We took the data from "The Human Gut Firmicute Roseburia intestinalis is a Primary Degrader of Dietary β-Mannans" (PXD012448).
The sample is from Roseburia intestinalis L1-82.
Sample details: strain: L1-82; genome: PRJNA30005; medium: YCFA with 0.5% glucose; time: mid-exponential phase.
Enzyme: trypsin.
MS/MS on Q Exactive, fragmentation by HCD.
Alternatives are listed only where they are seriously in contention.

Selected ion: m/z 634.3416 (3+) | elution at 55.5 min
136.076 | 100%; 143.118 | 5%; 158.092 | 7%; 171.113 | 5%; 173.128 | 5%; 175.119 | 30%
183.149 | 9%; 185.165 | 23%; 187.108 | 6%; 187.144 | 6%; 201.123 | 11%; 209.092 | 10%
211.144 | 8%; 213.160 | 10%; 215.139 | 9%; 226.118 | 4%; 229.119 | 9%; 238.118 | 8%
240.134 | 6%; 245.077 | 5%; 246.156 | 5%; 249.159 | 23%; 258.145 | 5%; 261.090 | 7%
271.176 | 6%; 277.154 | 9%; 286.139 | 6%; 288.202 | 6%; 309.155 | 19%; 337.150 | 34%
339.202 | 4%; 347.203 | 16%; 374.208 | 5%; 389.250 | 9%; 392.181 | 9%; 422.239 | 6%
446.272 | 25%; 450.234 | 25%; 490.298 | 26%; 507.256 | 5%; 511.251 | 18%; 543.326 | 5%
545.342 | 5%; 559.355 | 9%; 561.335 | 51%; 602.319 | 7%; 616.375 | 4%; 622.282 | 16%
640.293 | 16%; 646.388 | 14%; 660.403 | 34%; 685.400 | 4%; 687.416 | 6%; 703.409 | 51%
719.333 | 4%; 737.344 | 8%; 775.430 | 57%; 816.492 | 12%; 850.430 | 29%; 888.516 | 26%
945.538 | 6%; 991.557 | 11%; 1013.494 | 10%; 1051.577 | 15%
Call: EPGALGDPLYLDVATTLR, confident, 99%
Elemental formula: C85H137N21O28
Intensity explained: 72%
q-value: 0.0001
From protein: Pyruvate:ferredoxin oxidoreductase (nifJ, C7GD83)
Order taken from the database: E1-D7
What each peak is: imm Y = 136.076; y7 = 775.430; y5 = 561.335; b4-H2O = 337.150; y6 = 660.403; y1 = 175.119; b9 = 850.430; y4 = 490.298; y8 = 888.516; b5-H2O = 450.234; internal LY-CO = 249.159; internal PGALGD = 511.251; b7-H2O = 622.282; b7 = 640.293; y9 = 1051.577; internal LD-CO = 201.123; b2-H2O = 209.092; b10 = 1013.494; internal LY = 277.154; internal TL = 215.139; internal PL-CO = 183.149; internal YLD = 392.181; y3 = 389.250; internal LD = 229.119; b8 = 737.344; internal PL = 211.144; y1-NH3 = 158.092; internal PLYLD = 602.319; internal TL-CO = 187.144; y2-NH3 = 271.176; y2 = 288.202; internal LGD = 286.139; internal PLY = 374.208; internal LG-CO = 143.118; b6-H2O = 507.256; y5-H2O = 543.326; internal LG = 171.113; internal PGAL = 339.202; b8-H2O = 719.333; internal PGA = 226.118